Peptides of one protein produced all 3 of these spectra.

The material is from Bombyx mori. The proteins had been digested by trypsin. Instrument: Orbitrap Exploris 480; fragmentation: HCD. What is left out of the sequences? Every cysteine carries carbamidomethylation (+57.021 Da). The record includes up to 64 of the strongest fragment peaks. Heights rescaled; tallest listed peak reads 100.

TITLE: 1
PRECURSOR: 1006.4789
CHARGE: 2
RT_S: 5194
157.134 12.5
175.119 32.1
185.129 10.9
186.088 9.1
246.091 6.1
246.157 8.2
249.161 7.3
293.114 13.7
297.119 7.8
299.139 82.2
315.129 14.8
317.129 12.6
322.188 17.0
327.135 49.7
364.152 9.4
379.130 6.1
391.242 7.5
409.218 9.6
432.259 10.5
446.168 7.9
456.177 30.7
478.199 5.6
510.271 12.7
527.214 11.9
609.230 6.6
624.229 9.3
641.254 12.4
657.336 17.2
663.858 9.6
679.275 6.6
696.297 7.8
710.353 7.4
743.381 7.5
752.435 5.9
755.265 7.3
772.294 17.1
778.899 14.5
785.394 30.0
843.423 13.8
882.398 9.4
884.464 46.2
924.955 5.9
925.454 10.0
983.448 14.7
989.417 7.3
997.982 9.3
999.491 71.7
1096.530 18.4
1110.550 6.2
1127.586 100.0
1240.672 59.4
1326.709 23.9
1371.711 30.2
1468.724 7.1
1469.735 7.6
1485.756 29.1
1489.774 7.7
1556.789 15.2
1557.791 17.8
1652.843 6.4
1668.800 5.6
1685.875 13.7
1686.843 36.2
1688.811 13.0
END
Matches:
  YYEANMIKDVQFTYAR (very high)
Fragment annotation: 1127.59 = y_9, 299.14 = a_2, 999.49 = y_8, 1240.67 = y_10, 327.14 = b_2, 884.46 = y_7, 175.12 = y_1, 456.18 = b_3, 1371.71 = y_11, 785.39 = y_6, 1485.76 = y_12, 1557.79 = y_13 isotope, 657.34 = y_5, 772.29 = b_6, 1556.79 = y_13, 315.13 = int. EAN, 778.90 = y_13 2+, 843.42 = y_14 2+, 293.11 = int. YE, 510.27 = y_4, 317.13 = int. ANM, 641.25 = b_5, 527.21 = b_4, 925.45 = y_15 2+ isotope, 409.22 = y_3, 364.15 = int. YEA, 624.23 = b_5-NH3, 186.09 = int. AN, 246.16 = y_2, 446.17 = int. EANM, 297.12 = int. EAN-H2O, 1469.74 = y_12-NH3 isotope, 743.38 = y_12 2+, 755.27 = b_6-NH3, 1468.72 = y_12-NH3, 1110.55 = y_9-NH3, 246.09 = int. NM, 924.96 = y_15 2+, 1668.80 = y_14-NH3

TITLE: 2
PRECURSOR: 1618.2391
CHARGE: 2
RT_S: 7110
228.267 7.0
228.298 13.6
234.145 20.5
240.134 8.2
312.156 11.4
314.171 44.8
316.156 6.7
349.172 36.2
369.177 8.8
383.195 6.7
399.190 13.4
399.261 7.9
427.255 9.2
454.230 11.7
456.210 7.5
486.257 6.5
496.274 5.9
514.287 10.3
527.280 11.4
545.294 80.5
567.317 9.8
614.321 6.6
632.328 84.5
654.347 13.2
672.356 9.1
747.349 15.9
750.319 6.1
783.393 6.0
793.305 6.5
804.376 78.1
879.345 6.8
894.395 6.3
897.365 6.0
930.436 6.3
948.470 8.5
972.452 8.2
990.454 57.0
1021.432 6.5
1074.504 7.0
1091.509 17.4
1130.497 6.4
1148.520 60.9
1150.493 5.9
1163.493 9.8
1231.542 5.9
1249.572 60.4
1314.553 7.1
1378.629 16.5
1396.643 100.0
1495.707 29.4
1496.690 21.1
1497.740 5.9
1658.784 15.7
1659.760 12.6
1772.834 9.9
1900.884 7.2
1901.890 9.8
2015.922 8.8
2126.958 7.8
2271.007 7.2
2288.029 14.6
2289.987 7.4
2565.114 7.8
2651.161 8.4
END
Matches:
  VVDLSASFEGSQDQNYVFTGTWGDSPVDSK (very high)
Fragment annotation: 1396.64 = y_13, 632.33 = y_6, 545.29 = y_5, 804.38 = y_8, 1148.52 = y_11, 1249.57 = y_12, 990.45 = y_9, 314.17 = b_3, 349.17 = y_3, 1495.71 = y_14, 234.15 = y_2, 1091.51 = y_10, 1378.63 = y_13-H2O, 747.35 = y_7, 1658.78 = y_15, 2288.03 = y_21, 399.19 = int. DSPV, 654.35 = b_7-H2O, 312.16 = int. PVD, 527.28 = y_5-H2O, 514.29 = b_5, 1772.83 = y_16, 567.32 = b_6-H2O, 1901.89 = y_17 isotope, 427.26 = b_4, 672.36 = b_7, 2015.92 = y_18, 948.47 = b_9, 2651.16 = y_24, 972.45 = y_9-H2O, 399.26 = a_4, 2126.96 = b_20-H2O, 2271.01 = y_21-NH3, 1900.88 = y_17, 1074.50 = b_11-H2O, 614.32 = y_6-H2O, 1130.50 = y_11-H2O, 496.27 = b_5-H2O

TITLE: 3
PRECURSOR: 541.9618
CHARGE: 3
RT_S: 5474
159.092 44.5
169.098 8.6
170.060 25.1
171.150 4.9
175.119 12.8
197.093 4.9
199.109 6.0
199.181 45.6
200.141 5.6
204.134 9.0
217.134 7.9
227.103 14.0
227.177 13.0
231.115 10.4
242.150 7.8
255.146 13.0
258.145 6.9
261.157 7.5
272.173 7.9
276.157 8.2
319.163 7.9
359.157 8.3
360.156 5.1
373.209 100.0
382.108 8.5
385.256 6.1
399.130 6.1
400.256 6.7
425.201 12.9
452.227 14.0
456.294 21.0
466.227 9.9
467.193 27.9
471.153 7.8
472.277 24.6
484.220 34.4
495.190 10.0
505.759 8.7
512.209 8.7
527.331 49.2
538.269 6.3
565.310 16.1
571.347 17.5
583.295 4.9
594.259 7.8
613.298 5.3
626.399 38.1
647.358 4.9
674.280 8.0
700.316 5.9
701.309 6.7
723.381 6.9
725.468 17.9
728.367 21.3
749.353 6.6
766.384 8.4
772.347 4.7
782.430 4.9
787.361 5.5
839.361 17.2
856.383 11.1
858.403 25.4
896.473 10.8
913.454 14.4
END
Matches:
  IQEEEAAQVVAALPR (very high)
Fragment annotation: 527.33 = y_5, 626.40 = y_6, 456.29 = y_4, 725.47 = y_7, 255.15 = y_2-NH3, 175.12 = y_1, 272.17 = y_2, 242.15 = b_2, 385.26 = y_3, 700.32 = b_6

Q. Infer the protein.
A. Vitellogenin (A0A8R2M827).